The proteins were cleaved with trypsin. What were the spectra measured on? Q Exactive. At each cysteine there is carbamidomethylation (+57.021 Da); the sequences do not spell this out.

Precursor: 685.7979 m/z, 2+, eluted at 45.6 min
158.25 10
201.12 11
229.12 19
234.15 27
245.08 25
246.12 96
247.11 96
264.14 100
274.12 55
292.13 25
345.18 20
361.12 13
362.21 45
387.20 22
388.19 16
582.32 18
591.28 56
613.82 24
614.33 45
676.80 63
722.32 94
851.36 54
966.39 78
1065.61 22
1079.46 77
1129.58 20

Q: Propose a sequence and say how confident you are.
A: QYLDEMNDQSK (99%)

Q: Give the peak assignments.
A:
| m/z | ion |
|---|---|
| 201.12 | internal-LD-CO |
| 229.12 | internal-LD |
| 234.15 | y(2) |
| 245.08 | internal-DE |
| 264.14 | a(2) |
| 274.12 | b(2)-H2O |
| 292.13 | b(2) |
| 345.18 | y(3)-NH3 |
| 361.12 | internal-MND |
| 362.21 | y(3) |
| 387.20 | b(3)-H2O |
| 388.19 | b(3)-NH3 |
| 591.28 | y(5) |
| 676.80 | precursor-H2O 2+ |
| 722.32 | y(6) |
| 851.36 | y(7) |
| 966.39 | y(8) |
| 1079.46 | y(9) |

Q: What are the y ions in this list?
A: y2, y3, y5, y6, y7, y8 and y9.

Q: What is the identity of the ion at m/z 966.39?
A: Peak at m/z 966.39, assigned y(8): the last 8 residues (DEMNDQSK), charge 1+.

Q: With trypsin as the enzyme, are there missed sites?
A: No site was missed.